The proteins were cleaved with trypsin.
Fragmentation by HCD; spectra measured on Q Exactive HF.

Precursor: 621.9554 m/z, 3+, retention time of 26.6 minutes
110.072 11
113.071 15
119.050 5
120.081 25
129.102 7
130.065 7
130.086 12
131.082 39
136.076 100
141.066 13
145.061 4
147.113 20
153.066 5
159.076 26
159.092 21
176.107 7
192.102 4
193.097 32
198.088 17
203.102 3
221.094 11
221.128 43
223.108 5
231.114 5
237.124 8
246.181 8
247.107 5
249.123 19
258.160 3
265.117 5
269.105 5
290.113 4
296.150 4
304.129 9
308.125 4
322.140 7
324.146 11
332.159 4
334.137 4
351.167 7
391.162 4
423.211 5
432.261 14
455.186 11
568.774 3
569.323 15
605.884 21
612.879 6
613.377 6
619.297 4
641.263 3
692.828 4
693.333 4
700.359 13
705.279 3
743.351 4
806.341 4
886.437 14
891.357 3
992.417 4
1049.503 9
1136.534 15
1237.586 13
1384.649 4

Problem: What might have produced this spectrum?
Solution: ASGYTFTSYWMHWVK
Conf.: 0.99

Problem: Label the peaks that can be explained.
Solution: {"y1": 147.113, "y2": 246.181, "y3": 432.261, "y4": 569.323, "y5": 700.359, "y6": 886.437, "y7": 1049.503, "y8": 1136.534, "y8++": 568.774, "y9": 1237.586, "y9++": 619.297, "y10": 1384.649, "y10++": 692.828, "y11++": 743.351, "b2": 159.076, "y1-H2O": 129.102, "y1-NH3": 130.086, "b2-H2O": 141.066, "b3-H2O": 198.088, "a2": 131.082, "int SG": 145.061, "int GY-CO": 193.097, "int GY": 221.094, "int TF-CO": 221.128, "int TF-H2O": 231.114, "int YT-CO": 237.124, "int YT-H2O": 247.107, "int TF": 249.123, "int YT": 265.117, "int MH": 269.105, "int SGY-H2O": 290.113, "int HW-CO": 296.150, "int GYT-H2O": 304.129, "int SGY": 308.125, "int GYT": 322.140, "int HW": 324.146, "int HWV": 423.211, "int WMH": 455.186, "int WMHW": 641.263, "imm(H)": 110.072, "imm(F)": 120.081, "imm(Y)": 136.076, "imm(W)": 159.092, "y10++ M+1": 693.333}

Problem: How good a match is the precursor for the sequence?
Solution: Calculated m/z 621.9556 implies an error of -0.4 ppm.